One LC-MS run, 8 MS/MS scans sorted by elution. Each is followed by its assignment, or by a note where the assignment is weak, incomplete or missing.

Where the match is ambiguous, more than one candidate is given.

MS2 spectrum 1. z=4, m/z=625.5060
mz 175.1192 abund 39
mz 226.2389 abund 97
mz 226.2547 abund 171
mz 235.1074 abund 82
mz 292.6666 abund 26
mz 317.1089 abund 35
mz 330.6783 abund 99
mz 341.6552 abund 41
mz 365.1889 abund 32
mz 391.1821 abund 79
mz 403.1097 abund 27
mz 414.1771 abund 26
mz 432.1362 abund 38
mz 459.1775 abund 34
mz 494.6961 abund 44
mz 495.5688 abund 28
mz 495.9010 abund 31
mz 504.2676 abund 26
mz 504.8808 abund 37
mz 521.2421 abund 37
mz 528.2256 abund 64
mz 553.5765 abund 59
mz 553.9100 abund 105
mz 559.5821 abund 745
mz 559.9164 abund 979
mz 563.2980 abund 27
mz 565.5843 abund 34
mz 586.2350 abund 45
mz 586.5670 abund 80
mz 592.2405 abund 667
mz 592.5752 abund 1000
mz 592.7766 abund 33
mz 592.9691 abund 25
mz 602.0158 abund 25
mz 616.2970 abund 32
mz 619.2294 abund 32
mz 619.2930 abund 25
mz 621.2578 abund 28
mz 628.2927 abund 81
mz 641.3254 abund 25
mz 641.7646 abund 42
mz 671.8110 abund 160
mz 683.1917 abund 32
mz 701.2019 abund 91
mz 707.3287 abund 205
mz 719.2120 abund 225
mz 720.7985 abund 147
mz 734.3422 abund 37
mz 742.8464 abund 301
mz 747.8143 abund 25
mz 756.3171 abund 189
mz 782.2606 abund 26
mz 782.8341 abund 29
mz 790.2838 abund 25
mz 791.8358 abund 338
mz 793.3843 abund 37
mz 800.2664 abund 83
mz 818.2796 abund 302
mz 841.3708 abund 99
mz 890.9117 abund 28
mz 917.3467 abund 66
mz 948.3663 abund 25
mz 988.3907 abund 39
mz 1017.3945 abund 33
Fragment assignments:
391.18 y3+ +KDE
504.27 y4+ +I
641.33 y5+ +H
641.76 y10++
720.80 y12++ +SA
756.32 y13++ +A
791.84 y14++ +A
528.23 y14+++
841.37 y15++ +V
890.91 y16++ +V
317.11 b4+
432.14 b5+ +D
719.21 b8+ +DGD
818.28 b9+ +V
917.35 b10+ +V
988.39 b11+ +A
592.78 y10-H3PO4++
628.29 y11-H3PO4++
671.81 y12-H3PO4++
707.33 y13-H3PO4++
742.85 y14-H3PO4++
782.83 y14-H2O++
701.20 b8-H2O+
800.27 b9-H2O+
747.81 b17-H3PO4++
790.28 a9+
403.11 internal GDDD
Proposed peptide: SGGDDDGDVVAASAS[Phospho]AHHEHIKDE
Estimated probability: 0.99

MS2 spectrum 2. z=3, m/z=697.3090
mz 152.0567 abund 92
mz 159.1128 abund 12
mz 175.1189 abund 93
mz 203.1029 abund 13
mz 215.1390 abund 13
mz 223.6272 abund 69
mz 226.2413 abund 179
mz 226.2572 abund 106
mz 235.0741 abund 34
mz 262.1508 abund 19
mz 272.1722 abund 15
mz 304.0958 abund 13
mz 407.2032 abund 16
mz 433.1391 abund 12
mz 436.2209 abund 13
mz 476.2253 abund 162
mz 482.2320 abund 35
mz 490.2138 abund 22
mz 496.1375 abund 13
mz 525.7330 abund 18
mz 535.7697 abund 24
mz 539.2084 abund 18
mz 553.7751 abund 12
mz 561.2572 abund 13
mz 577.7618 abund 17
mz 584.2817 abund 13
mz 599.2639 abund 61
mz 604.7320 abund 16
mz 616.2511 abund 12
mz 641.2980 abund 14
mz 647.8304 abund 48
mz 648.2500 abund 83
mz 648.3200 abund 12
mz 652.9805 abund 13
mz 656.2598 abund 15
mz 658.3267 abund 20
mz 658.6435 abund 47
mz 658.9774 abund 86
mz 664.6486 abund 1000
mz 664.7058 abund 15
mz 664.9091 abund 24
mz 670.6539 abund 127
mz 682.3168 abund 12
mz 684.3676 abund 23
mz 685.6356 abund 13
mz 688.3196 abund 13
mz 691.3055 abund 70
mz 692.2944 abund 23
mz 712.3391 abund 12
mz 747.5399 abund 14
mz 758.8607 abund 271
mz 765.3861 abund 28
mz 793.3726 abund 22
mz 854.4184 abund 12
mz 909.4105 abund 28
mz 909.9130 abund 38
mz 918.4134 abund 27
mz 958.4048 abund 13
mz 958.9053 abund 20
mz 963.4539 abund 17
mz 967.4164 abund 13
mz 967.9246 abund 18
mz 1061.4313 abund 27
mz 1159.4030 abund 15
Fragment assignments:
175.12 y1+ +R
223.63 y3++ +RD
658.33 y5+ +PD
436.22 y8++ +AAA
535.77 y11++ +GAA
758.86 y15++
967.42 y18++ +SYS[Phospho]
407.20 b3+ +RSY
539.21 b9++
958.40 b18++
641.30 y5-NH3+
712.34 y6-NH3+
854.42 y8-NH3+
918.41 y18-H3PO4++
476.23 b4-H3PO4+
490.21 b9-H3PO4++
525.73 b10-H3PO4++
561.26 b11-H3PO4++
909.41 b18-H3PO4++
664.65 parent-H3PO4+++
691.31 parent-H2O+++
909.91 b18-H3PO4++ isotope
958.91 b18++ isotope
967.92 y18++ isotope
Proposed peptide: RSYS[Phospho]PGYEGAAAAAPDRDR
Estimated probability: 0.98

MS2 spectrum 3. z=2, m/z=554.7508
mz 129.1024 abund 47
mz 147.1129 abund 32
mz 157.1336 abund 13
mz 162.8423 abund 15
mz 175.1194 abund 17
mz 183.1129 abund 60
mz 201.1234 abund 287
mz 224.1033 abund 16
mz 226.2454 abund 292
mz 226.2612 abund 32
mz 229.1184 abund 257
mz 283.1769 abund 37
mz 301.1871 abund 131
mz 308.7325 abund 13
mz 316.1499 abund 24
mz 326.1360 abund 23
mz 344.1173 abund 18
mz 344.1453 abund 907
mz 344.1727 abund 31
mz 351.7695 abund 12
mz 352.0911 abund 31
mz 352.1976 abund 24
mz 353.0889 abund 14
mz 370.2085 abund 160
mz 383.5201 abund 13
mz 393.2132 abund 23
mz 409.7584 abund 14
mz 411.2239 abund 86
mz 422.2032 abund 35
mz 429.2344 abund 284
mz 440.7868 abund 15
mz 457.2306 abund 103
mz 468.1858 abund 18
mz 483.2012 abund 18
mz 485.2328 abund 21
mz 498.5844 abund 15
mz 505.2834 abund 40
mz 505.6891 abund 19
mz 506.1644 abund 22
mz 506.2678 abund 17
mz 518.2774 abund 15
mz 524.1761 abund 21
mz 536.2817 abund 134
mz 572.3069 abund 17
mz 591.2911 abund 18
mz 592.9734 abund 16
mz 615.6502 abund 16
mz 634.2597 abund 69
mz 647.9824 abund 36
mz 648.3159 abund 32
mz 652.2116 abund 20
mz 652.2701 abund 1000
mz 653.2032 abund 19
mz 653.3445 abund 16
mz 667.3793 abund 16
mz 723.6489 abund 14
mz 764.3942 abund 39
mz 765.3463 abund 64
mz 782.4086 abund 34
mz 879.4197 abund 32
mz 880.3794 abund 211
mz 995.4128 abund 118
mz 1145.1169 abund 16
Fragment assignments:
147.11 y1+ +K
301.19 y3+ +PG
468.19 y4+ +S[Phospho]
652.27 y6+ +PS
880.38 y8+ +DI
995.41 y9+ +D
229.12 b2+ +LD
344.15 b3+ +D
457.23 b4+ +I
129.10 y1-H2O+
283.18 y3-H2O+
370.21 y4-H3PO4+
634.26 y6-H2O+
667.38 y7-H3PO4+
782.41 y8-H3PO4+
326.14 b3-H2O+
201.12 a2+
316.15 a3+
429.23 a4+
352.09 internal PSS[Phospho]
506.16 internal PSS[Phospho]PG
Proposed peptide: LDDIPSS[Phospho]PGK
Estimated probability: 0.99

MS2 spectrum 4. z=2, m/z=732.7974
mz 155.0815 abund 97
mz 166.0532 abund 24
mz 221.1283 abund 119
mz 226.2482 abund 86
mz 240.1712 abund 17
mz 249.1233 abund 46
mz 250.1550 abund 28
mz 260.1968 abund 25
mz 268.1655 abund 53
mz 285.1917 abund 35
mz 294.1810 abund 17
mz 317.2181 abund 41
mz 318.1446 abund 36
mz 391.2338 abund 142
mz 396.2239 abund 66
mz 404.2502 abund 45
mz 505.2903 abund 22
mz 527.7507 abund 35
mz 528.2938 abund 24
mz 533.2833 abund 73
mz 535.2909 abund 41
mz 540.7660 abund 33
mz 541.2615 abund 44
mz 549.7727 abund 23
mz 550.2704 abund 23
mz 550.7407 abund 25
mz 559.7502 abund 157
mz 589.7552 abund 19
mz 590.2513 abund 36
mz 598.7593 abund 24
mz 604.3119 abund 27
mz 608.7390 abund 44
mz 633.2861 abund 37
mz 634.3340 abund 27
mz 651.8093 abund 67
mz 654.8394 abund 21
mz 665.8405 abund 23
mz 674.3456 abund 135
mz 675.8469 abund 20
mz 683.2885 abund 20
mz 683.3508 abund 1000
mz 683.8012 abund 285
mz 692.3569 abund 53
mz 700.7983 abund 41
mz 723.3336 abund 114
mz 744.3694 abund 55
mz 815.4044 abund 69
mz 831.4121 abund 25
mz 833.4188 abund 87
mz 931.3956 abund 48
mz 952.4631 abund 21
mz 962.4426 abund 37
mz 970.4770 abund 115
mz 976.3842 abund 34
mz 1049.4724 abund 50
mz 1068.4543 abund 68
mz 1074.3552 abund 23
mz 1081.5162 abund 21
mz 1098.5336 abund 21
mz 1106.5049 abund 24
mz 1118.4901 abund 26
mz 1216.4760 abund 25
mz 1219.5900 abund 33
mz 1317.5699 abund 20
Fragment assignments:
294.18 y2+ +FK
391.23 y3+ +P
528.29 y4+ +H
744.37 y6+ +SE
815.40 y7+ +A
962.44 y8+ +M[Oxidation]
1049.47 y9+ +S
1216.48 y10+ +S[Phospho]
608.74 y10++
249.12 b2+ +TF
1074.36 b9+
1118.49 y10-H3PO4+
559.75 y10-H3PO4++
633.29 y11-H3PO4++
318.14 b3-H3PO4+
976.38 b9-H3PO4+
221.13 a2+
700.80 parent-CH4SO++
Proposed peptide: TFS[Phospho]SM[Oxidation]ASEHPFK
Estimated probability: 0.98

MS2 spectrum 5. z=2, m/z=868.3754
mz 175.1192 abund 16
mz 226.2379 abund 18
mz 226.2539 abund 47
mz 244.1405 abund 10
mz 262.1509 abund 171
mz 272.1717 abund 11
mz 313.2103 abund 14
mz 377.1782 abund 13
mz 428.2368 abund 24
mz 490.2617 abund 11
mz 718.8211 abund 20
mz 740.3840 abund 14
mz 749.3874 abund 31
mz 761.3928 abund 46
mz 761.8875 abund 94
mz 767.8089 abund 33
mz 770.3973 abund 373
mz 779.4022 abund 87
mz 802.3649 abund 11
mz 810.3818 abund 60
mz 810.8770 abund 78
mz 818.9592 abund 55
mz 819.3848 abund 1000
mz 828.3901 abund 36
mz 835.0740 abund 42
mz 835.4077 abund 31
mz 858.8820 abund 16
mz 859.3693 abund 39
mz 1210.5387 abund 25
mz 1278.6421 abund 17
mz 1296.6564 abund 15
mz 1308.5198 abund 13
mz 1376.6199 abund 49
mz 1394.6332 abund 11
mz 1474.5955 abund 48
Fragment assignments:
175.12 y1+ +R
262.15 y2+ +S
377.18 y3+ +D
490.26 y4+ +L
1308.52 y10+
313.21 b2+ +RR
428.24 b3+ +D
1474.60 b11+
244.14 y2-H2O+
1210.54 y10-H3PO4+
1376.62 b11-H3PO4+
819.38 parent-H3PO4++
859.37 parent-H2O++
Proposed peptide: RRDS[Phospho]EES[Phospho]LLLDSR
Estimated probability: 0.99

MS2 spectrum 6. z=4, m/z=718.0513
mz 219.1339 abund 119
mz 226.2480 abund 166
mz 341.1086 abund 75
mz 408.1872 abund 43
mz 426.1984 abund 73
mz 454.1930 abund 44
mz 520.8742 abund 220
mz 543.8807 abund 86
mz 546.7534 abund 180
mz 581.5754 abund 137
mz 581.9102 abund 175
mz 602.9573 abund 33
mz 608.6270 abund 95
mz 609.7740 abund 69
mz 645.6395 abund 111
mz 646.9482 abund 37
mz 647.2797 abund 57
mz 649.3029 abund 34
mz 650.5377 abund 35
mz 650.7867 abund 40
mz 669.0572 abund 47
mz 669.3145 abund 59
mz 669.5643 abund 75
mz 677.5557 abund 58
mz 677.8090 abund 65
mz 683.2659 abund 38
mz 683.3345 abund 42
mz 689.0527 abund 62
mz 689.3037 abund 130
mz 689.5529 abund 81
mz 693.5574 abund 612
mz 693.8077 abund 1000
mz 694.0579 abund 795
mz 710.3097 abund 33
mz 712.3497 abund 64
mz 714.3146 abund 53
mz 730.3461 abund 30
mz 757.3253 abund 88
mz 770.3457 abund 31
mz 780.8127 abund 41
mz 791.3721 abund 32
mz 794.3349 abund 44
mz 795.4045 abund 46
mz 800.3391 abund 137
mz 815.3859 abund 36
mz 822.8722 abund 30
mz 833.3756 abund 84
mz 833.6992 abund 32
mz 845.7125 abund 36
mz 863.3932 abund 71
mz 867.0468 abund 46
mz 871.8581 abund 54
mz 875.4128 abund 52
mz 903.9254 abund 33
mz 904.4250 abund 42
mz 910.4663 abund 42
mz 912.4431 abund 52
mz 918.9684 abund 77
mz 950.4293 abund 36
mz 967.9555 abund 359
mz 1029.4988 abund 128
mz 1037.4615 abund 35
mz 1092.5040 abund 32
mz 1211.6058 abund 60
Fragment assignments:
1092.50 y10+
546.75 y10++
780.81 y14++
520.87 y14+++
833.38 b8+
1029.50 b10+ +PV
609.77 y12-H3PO4++
871.86 y16-H3PO4++
714.31 b7-H2O+
408.19 b8-H2O++
1211.61 b12-H3PO4+
693.56 parent-H3PO4++++
693.81 parent-H3PO4++++ isotope
694.06 parent-H3PO4++++ 2nd isotope
Proposed peptide: TATSFHSTPVLS[Phospho]PM[Oxidation]GS[Phospho]PPHSHSSMGR
Estimated probability: 0.60

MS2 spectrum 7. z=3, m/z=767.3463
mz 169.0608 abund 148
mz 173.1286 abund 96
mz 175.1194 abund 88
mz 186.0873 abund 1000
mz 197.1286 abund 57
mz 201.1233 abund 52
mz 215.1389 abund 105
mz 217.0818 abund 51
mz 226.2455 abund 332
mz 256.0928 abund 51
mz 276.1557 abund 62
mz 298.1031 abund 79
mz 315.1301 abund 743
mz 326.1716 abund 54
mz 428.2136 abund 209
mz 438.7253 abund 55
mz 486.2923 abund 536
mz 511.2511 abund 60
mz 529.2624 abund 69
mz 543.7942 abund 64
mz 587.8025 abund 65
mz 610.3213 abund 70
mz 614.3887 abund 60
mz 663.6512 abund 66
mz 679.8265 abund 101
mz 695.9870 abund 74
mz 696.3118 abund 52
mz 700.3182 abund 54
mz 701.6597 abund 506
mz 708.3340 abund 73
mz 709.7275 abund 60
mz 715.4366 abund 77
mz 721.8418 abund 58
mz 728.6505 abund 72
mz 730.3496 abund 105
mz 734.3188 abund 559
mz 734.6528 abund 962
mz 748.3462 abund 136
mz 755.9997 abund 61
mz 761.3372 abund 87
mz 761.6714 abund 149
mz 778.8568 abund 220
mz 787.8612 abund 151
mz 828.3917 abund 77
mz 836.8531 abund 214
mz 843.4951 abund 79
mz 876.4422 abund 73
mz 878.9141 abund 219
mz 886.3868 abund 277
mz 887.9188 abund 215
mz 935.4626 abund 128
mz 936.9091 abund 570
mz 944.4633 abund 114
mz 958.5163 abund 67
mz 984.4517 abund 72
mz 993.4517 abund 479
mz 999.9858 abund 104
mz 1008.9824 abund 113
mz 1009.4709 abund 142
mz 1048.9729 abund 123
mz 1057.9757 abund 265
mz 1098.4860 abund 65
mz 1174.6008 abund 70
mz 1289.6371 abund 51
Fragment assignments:
276.16 y2+ +EK
486.29 y4+ +PL
614.39 y5+ +K
715.44 y6+ +T
843.50 y7+ +Q
958.52 y8+ +D
1174.60 y10+ +SE
587.80 y10++
836.85 y14++
886.39 y15++ +V
936.91 y16++ +T
993.45 y17++ +L
1057.98 y18++ +E
186.09 b2+ +NA
315.13 b3+ +E
428.21 b4+ +L
529.26 b5+ +T
679.83 y12-H3PO4++
730.35 y13-H3PO4++
787.86 y14-H3PO4++
887.92 y16-H3PO4++
944.46 y17-H3PO4++
984.45 y17-H2O++
1008.98 y18-H3PO4++
1048.97 y18-H2O++
169.06 b2-NH3+
298.10 b3-NH3+
511.25 b5-H2O+
610.32 b6-H2O+
761.34 parent-H2O+++
761.67 parent-NH3+++
173.13 internal TV-CO
197.13 internal LT-H2O
201.12 internal TV
215.14 internal LT
217.08 internal DT
Proposed peptide: NAELTVDTS[Phospho]DSEDQTKPLEK
Estimated probability: 0.90
Runners-up: NAELTVDT[Phospho]SDSEDQTKPLEK, 0.05
Too few site-determining ions to place the modification firmly.

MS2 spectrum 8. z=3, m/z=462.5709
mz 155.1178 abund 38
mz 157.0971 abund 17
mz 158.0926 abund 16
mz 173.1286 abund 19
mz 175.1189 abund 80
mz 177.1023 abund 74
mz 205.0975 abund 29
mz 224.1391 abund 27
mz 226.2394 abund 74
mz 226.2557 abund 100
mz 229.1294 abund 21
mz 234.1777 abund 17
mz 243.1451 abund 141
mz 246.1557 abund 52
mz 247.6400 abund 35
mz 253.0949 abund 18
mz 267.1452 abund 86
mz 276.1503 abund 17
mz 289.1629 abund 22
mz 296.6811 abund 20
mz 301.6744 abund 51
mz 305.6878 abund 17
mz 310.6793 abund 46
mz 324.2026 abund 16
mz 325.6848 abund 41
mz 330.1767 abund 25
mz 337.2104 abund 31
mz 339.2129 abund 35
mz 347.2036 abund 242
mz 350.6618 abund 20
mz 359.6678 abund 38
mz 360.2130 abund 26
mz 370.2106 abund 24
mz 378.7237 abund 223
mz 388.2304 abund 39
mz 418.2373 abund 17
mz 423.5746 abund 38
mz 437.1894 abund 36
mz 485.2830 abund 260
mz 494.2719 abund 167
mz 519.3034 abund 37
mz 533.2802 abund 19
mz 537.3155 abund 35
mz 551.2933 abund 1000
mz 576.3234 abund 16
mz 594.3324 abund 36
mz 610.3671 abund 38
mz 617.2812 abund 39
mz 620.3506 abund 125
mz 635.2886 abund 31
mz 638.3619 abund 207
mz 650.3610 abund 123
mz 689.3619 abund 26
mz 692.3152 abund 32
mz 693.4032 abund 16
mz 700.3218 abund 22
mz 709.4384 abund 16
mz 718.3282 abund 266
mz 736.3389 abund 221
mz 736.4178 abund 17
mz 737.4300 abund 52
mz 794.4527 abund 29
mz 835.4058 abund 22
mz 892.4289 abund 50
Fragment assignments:
175.12 y1+ +R
246.16 y2+ +A
347.20 y3+ +T
494.27 y4+ +F
247.64 y4++
551.29 y5+ +G
276.15 y5++
650.36 y6+ +V
325.68 y6++
437.19 b3+ +S[Phospho]IR
635.29 b5+ +PT
736.34 b6+ +T
835.41 b7+ +V
892.43 b8+ +G
158.09 y1-NH3+
229.13 y2-NH3+
330.18 y3-NH3+
533.28 y5-H2O+
267.15 y5-H2O++
339.21 b3-H3PO4+
537.32 b5-H3PO4+
617.28 b5-H2O+
638.36 b6-H3PO4+
718.33 b6-H2O+
359.67 b6-H2O++
737.43 b7-H3PO4+
794.45 b8-H3PO4+
253.09 a2+
157.10 internal VG
177.10 internal GF-CO
205.10 internal GF
Proposed peptide: S[Phospho]IRPTTVGFTAR
Estimated probability: 0.98

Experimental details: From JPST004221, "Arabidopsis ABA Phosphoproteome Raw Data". The biological source of the sample is Arabidopsis thaliana. Sample conditions: strain: Col-0; genotype: wild type; material: root; treatment: abscisic acid (ABA); dose: 50 µM; time: 0 min; extract: phosphopeptide enrichment (HAMMOC). The protease here was trypsin. Fragmentation was carried out by HCD, with Q Exactive as the instrument.